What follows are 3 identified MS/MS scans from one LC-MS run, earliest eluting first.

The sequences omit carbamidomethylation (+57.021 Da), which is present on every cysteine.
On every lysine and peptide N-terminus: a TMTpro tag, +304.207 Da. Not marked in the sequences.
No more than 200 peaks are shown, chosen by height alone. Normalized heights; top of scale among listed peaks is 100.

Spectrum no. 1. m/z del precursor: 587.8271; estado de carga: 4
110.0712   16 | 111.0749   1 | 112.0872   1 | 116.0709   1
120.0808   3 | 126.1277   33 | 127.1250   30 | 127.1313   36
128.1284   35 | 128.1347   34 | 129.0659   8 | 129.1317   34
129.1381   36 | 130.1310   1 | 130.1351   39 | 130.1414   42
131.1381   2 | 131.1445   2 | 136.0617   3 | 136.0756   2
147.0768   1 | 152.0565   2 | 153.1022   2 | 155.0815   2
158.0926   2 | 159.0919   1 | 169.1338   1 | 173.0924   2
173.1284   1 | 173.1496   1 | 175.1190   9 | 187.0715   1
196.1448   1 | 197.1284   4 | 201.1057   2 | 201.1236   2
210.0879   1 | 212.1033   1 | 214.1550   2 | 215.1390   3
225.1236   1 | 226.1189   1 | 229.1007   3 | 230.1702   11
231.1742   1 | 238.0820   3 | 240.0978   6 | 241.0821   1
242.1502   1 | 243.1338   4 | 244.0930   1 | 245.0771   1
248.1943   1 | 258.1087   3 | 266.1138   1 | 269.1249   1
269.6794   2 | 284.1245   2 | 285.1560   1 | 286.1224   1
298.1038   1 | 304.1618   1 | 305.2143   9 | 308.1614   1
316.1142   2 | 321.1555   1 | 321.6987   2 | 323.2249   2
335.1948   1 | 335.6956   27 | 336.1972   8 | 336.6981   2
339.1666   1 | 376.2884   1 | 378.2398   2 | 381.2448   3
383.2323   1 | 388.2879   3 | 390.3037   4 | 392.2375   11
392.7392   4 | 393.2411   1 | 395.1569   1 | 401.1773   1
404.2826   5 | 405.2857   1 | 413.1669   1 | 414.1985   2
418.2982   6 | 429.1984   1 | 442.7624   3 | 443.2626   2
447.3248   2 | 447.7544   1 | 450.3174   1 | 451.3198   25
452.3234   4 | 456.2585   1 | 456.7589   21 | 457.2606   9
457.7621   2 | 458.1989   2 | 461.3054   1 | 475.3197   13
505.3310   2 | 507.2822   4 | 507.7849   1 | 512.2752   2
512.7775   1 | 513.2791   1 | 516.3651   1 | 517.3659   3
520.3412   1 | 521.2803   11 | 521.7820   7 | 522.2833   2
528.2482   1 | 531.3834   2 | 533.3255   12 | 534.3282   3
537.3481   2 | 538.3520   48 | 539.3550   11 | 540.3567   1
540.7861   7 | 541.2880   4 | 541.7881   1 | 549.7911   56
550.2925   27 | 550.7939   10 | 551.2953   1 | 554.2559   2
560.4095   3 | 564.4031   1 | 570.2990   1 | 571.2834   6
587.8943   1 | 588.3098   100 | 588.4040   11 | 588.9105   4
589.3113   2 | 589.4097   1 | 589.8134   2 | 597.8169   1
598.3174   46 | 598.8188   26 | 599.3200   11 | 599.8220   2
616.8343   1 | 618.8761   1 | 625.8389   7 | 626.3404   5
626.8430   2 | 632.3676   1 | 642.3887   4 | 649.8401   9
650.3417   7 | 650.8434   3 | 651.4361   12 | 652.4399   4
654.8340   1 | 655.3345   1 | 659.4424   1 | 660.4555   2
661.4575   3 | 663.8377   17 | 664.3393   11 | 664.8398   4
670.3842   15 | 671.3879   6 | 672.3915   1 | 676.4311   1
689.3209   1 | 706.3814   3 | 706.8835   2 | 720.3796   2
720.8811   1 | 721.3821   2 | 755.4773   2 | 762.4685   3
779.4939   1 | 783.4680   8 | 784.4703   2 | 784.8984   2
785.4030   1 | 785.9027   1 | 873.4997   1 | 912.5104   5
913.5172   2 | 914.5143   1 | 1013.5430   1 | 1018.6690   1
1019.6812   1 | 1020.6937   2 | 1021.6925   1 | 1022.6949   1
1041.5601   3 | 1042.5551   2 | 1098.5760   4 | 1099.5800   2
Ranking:
1. VEHLEEGPMIEQLSK with an M+1 precursor, probability 99%
Protein's organism: Homo sapiens; Neutral mass: 2347.279 Da (M+1 peak)
Peak labels:
ion	m/z
b7++	549.7911
y2	538.3520
b8++	598.3174
reporter	130.1414
reporter	130.1351
reporter	129.1381
reporter	127.1313
reporter	128.1284
reporter	129.1317
reporter	128.1347
reporter	126.1277
reporter	127.1250
b3++	335.6956
b7++ 13C	550.2925
b8++ 13C	598.8188
y1	451.3198
b5++	456.7589
b9++	663.8377
imm. H	110.0712
b3	670.3842
y3	651.4361
b2	533.3255
b9++ 13C	664.3393
b4++	392.2375
b8++ 13C2	599.3200
b6++	521.2803
y2 13C	539.3550
b7++ 13C2	550.7939
b5++ 13C	457.2606
tag ion	305.2143
b3++ 13C	336.1972
b4	783.4680
b7-H2O++	540.7861
b6++ 13C	521.7820
internal EQ-H2O	240.0978
b3 13C	671.3879
b1	404.2826
b5	912.5104
b7-H2O++ 13C	541.2880
b7	1098.5760
b4++ 13C	392.7392
b9++ 13C2	664.8398
y1 13C	452.3234
internal LE	243.1338
y3 13C	652.4399
a3	642.3887
internal PM	229.1007
internal LE-CO	215.1390
b2 13C	534.3282
y4-H2O++	381.2448
b6	1041.5601
internal EQ	258.1087
y4-NH3	762.4685
internal GP	155.0815
reporter	131.1445
b10++	720.3796
b7 13C	1099.5800
internal QL-CO	214.1550
y2++	269.6794
b4 13C	784.4703
b6 13C	1042.5551
b5 13C	913.5172
b6-H2O++	512.2752
reporter	131.1381
internal EEG	316.1142
b6++ 13C2	522.2833
internal PM-CO	201.1057
b11++	784.8984
b8++ 13C3	599.8220
b5++ 13C2	457.7621
a4	755.4773
b3++ 13C2	336.6981
internal EGP	284.1245
internal LS	201.1236
b10++ 13C2	721.3821
a2	505.3310
y4	779.4939
internal EEGP	413.1669
y2 13C2	540.3567
b7++ 13C3	551.2953
internal EEG-H2O	298.1038
b11++ 13C	785.4030
a1	376.2884
b4++ 13C2	393.2411
internal GPM	286.1224
internal LEEG	429.1984
b9-H2O++ 13C	655.3345
internal EG	187.0715
internal LE-H2O	225.1236
b5-H2O++	447.7544
b1 13C	405.2857
b6-H2O++ 13C	512.7775
b10++ 13C	720.8811
internal EGP-H2O	266.1138
y2-H2O	520.3412
b9-H2O++	654.8340
b3 13C2	672.3915
b7-H2O++ 13C2	541.7881
imm. H 13C	111.0749
internal LS-CO	173.1284
b4-H2O++	383.2323
b11++ 13C2	785.9027
internal QL	242.1502
b6-H2O++ 13C2	513.2791
b5 13C2	914.5143
reporter	130.1310

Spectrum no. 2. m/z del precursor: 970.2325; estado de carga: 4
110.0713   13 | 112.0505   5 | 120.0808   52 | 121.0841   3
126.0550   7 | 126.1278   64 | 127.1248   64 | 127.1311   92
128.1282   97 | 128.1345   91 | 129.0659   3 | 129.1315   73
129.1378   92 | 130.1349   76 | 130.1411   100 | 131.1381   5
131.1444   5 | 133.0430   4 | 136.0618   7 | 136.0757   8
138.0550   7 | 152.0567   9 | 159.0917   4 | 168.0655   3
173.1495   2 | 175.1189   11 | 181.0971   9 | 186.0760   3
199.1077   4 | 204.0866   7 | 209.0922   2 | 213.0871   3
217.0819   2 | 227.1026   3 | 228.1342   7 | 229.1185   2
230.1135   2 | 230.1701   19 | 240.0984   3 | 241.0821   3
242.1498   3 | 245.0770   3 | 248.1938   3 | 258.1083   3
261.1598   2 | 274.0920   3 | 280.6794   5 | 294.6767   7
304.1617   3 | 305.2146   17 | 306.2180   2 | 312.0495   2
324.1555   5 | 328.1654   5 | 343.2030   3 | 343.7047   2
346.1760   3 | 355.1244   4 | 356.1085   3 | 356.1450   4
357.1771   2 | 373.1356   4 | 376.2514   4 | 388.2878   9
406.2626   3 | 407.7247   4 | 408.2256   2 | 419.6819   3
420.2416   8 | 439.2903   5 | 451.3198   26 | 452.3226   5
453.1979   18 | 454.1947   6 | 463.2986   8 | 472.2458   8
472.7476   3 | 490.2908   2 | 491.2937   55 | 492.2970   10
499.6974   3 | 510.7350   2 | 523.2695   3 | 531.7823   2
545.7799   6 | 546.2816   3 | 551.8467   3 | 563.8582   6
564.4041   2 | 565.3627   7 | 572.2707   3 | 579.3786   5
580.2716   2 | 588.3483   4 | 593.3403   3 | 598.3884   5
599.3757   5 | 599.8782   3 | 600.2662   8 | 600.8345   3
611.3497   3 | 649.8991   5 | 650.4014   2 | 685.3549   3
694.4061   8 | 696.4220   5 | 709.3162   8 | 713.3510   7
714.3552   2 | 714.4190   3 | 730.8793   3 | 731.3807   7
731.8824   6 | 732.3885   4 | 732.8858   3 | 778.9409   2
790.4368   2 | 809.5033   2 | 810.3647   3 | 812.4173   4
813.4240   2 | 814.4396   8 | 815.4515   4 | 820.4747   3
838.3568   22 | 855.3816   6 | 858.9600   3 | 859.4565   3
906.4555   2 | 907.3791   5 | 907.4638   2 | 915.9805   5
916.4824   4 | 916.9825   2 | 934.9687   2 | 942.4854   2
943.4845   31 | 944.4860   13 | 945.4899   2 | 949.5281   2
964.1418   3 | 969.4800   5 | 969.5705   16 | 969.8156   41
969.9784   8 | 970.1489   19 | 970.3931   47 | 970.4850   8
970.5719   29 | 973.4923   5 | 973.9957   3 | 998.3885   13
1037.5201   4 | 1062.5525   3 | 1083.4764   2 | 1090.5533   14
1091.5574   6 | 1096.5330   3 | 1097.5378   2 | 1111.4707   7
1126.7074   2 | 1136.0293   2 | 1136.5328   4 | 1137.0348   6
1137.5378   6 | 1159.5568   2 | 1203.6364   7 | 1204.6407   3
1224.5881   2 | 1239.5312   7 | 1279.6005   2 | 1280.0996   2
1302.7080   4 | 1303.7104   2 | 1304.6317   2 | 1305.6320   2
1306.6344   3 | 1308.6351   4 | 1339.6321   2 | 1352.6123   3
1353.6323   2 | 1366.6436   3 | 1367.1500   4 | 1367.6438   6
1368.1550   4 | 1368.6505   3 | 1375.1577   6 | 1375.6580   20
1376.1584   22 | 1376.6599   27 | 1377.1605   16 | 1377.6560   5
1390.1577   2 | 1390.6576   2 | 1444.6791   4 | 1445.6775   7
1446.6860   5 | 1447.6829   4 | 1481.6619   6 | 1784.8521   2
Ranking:
1. WPPEEFLVQEDEQDNCEETAKENK with an M+1 precursor, probability 99%
Protein's organism: Homo sapiens; Neutral mass: 3876.901 Da (M+1 peak)
Peak labels:
ion	m/z
reporter	130.1411
reporter	128.1282
reporter	127.1311
reporter	129.1378
reporter	128.1345
reporter	130.1349
reporter	129.1315
reporter	127.1248
reporter	126.1278
b1	491.2937
imm. F	120.0808
b5	943.4845
y1	451.3198
internal PPEE	453.1979
tag ion	305.2146
b6	1090.5533
b5 13C	944.4860
b1 13C	492.2970
a1	463.2986
y3	694.4061
parent++++	969.9784
internal PPEEF	600.2662
b4	814.4396
b7	1203.6364
internal PPEEFL	713.3510
y2	565.3627
b6 13C	1091.5574
y4++	563.8582
internal PPE	324.1555
reporter	131.1381
reporter	131.1444
y5++	599.3757
y11++	973.4923
y6++	649.8991
y10++	915.9805
y1 13C	452.3226
y10++ 13C	916.4824
imm. W	159.0917
y12++	1037.5201
internal QED	373.1356
internal QED-H2O	355.1244
internal PEE	356.1450
b2	588.3483
imm. C(cam)	133.0430
b8	1302.7080
y9++ 13C	859.4565
y7++	714.4190
b7 13C	1204.6407
imm. F 13C	121.0841
y9++	858.9600
y11++ 13C	973.9957
y5++ 13C	599.8782
a6	1062.5525
y14++	1159.5568
y8++	778.9409
y16-NH3++	1279.6005
y16-NH3++ 13C	1280.0996
y10++ 13C2	916.9825
b8 13C	1303.7104
y6++ 13C	650.4014
b5 13C2	945.4899
internal PPEEFL 13C	714.3552
tag ion 13C	306.2180
y4	1126.7074
internal VQE	357.1771

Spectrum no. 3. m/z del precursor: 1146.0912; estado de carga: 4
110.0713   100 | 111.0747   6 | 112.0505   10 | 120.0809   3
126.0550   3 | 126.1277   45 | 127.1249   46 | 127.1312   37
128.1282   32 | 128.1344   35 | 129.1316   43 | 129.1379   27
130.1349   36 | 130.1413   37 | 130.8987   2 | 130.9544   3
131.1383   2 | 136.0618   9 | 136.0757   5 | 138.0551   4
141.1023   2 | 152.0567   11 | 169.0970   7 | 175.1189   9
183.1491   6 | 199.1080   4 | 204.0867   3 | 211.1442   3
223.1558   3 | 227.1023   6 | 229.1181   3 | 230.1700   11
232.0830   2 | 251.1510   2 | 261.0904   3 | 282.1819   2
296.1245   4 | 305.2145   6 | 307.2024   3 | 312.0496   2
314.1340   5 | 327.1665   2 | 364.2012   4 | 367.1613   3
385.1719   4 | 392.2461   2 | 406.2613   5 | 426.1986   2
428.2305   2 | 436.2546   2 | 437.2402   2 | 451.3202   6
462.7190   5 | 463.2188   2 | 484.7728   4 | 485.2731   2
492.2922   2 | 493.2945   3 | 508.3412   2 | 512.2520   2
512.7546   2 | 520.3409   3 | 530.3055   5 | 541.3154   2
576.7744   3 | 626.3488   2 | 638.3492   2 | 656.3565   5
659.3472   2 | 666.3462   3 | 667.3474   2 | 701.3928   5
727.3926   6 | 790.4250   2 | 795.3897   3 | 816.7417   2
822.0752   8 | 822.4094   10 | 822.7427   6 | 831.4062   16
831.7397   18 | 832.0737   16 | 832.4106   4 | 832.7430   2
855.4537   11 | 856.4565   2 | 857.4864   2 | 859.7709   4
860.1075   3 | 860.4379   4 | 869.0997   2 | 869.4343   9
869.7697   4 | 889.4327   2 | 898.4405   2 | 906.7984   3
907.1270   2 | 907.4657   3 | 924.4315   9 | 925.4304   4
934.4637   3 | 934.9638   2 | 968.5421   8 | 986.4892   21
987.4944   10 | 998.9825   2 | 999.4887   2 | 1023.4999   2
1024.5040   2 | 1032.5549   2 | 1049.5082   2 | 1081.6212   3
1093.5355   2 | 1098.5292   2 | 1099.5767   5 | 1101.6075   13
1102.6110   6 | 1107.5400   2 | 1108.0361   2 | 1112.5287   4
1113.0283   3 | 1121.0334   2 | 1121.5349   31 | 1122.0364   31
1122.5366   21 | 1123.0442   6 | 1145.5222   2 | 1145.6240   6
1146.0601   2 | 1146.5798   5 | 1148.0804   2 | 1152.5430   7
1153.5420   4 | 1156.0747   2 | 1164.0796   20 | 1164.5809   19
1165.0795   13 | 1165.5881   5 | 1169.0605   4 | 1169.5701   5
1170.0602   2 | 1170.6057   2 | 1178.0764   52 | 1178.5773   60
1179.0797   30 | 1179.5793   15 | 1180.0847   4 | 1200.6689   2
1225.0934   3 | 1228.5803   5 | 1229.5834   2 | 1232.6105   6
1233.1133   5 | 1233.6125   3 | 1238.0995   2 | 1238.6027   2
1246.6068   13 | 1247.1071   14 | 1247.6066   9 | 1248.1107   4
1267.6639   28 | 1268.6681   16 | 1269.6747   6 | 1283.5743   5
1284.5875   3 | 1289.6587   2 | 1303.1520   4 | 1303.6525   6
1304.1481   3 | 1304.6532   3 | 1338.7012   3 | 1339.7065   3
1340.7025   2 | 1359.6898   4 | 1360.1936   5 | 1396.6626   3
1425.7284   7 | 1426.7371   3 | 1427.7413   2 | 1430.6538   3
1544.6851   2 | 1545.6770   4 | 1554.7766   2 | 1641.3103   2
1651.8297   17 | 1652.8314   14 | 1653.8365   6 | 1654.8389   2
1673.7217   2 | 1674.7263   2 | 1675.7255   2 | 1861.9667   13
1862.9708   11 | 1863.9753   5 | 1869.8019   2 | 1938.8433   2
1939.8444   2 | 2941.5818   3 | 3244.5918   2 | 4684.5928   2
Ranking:
1. TSYAQLLEECPRDETSGLHLLPLPESAPALPTEEQVQR with an M+2 precursor, probability 99%
Protein's organism: Homo sapiens; Neutral mass: 4580.336 Da (M+2 peak)
Peak labels:
ion	m/z
imm. H	110.0713
b18++ 13C	1178.5773
b18++	1178.0764
reporter	127.1249
reporter	126.1277
reporter	129.1316
reporter	130.1413
reporter	127.1312
reporter	130.1349
reporter	128.1344
reporter	128.1282
b17++	1121.5349
b17++ 13C	1122.0364
b18++ 13C2	1179.0797
y11	1267.6639
reporter	129.1379
y8	986.4892
b17++ 13C2	1122.5366
b19+++ 13C	831.7397
y15	1651.8297
y11 13C	1268.6681
b19+++	831.4062
b19+++ 13C2	832.0737
b18++ 13C3	1179.5793
b19++ 13C	1247.1071
y15 13C	1652.8314
b19++	1246.6068
y17	1861.9667
b5	855.4537
y17 13C	1862.9708
y8 13C	987.4944
y1	175.1189
b20+++ 13C	869.4343
b19++ 13C2	1247.6066
b6	968.5421
y13	1425.7284
internal AP	169.0970
b20++ 13C	1303.6525
y15 13C2	1653.8365
y11 13C2	1269.6747
internal PE	227.1023
imm. H 13C	111.0747
internal LP-CO	183.1491
b4	727.3926
tag ion	305.2145
b17++ 13C3	1123.0442
internal PES	314.1340
imm. Y	136.0757
b21++ 13C	1360.1936
b1	406.2613
b3	656.3565
y17 13C2	1863.9753
y9	1099.5767
b18-H2O++ 13C	1169.5701
y4	530.3055
b17-H2O++	1112.5287
b18-H2O++	1169.0605
b20++	1303.1520
internal PES-H2O	296.1245
internal PT	199.1080
b21++	1359.6898
b19++ 13C3	1248.1107
b19+++ 13C3	832.4106
internal PESA	385.1719
b20+++ 13C2	869.7697
b21+++ 13C2	907.4657
internal LP	211.1442
b13++	934.4637
y12	1338.7012
y12 13C	1339.7065
y13 13C	1426.7371
b2	493.2945
b20++ 13C3	1304.6532
b21+++	906.7984
b17-H2O++ 13C	1113.0283
internal LH-CO	223.1558
b7	1081.6212
b20++ 13C2	1304.1481
b14++ 13C	999.4887
b14++	998.9825
internal PAL	282.1819
b3-H2O	638.3492
y13 13C2	1427.7413
b5 13C	856.4565
b21+++ 13C	907.1270
b15++	1049.5082
y10	1170.6057
y5	659.3472
b13++ 13C	934.9638
internal SAPA	327.1665
b19-NH3++ 13C	1238.6027
internal LH	251.1510
reporter	131.1383
b20+++	869.0997
y14	1554.7766
y15 13C3	1654.8389
internal PLPE	437.2402
y12 13C2	1340.7025
internal AP-CO	141.1023
b19-NH3++	1238.0995
y7	889.4327

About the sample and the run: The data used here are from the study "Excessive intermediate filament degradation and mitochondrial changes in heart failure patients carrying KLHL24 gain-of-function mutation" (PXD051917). Species: Homo sapiens. Digest: trypsin. How were the spectra acquired? On Orbitrap Exploris 480, using HCD.